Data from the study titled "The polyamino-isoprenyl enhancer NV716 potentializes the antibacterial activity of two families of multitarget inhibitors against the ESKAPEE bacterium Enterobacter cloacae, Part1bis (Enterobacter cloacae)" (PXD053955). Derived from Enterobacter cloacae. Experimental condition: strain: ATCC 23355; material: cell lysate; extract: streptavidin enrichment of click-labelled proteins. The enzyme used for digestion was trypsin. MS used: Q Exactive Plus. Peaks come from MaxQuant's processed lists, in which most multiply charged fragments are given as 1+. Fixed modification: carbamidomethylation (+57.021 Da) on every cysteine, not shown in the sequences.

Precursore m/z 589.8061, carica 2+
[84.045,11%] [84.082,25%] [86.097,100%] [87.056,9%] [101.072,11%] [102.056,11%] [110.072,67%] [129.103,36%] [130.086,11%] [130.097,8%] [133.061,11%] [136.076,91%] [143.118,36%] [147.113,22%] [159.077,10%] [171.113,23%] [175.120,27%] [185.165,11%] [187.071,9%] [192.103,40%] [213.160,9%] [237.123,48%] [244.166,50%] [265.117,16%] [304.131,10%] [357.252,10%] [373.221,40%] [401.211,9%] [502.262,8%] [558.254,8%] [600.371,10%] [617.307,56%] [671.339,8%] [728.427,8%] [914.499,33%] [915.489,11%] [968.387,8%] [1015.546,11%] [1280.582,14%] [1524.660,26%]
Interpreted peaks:
  86.097 imm L/I
  136.076 imm Y
  244.166 y2
  237.123 a2
  129.103 y1-H2O
  914.499 y9
  84.082 imm K-NH3
  147.113 y1
  265.117 b2
  84.045 imm E-H2O
  101.072 imm Q
  102.056 imm E
  1015.546 y10
  130.086 y1-NH3
  159.077 TG internal
  304.131 b3-H2O
  600.371 y6
  357.252 y3
  187.071 GE internal
  728.427 y7
First choice: YTGEQTAALPK (99%)
Precursor error: -0.2 ppm
Matched intensity: 55%
Backbone bonds with an ion: 7 of 10
Source protein: Long-chain fatty acid transport protein (fadL, A0A7H8UEU0)
Location: 184-194
Measured neutral mass: 1177.598 Da
Stretches of unproven order: G3-E4, T6-A8